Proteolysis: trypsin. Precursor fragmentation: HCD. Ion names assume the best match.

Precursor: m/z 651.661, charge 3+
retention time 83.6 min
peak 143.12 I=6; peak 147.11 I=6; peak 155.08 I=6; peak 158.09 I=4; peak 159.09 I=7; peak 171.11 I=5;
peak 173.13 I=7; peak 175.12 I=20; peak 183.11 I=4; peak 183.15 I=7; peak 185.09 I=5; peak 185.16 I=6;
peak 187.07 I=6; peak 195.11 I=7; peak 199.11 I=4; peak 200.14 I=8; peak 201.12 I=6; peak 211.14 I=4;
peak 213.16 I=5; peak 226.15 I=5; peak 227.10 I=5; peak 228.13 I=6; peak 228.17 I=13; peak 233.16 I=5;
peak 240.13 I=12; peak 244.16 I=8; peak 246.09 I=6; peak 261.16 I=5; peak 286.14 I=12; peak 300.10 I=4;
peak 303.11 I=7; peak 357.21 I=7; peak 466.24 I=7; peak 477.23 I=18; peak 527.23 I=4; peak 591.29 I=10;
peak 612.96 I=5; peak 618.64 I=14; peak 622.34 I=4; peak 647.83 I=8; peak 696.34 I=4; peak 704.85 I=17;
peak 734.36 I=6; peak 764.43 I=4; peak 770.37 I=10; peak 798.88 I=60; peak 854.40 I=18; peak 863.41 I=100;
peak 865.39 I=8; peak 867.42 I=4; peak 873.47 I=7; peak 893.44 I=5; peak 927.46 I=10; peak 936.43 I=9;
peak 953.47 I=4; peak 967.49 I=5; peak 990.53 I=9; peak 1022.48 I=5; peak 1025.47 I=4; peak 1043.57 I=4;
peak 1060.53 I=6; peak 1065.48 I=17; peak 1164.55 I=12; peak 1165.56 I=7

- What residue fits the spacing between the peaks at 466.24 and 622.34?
  The gap comes to 156.10. The residue that fits is arginine (R), residue mass 156.10.

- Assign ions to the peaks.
  175.12  y1 +R
466.24  y4 +FGS
622.34  y5 +R
953.47  y8 +AME
477.23  y8++
591.29  y10++ +VE
647.83  y11++ +I
704.85  y12++ +N
770.37  y13++ +M
798.88  y14++ +G
863.41  y15++ +E
927.46  y16++ +K
618.64  y16+++
228.17  b2 +VK
357.21  b3 +E
158.09  y1-NH3
734.36  y6-NH3
865.39  y7-NH3
936.43  y8-NH3
1065.48  y9-NH3
1164.55  y10-NH3
696.34  y12-NH3++
854.40  y15-H2O++
211.14  b2-NH3
199.11  b4-NH3++
185.16  int(IV-CO)
187.07  int(EG)
200.14  int(NI-CO)
213.16  int(IV)
228.13  int(NI)
246.09  int(MN)
303.11  int(GMN)

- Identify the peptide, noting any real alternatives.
  VKEGMNIVEAMERFGSR
Certainty: very strong
Runners-up: none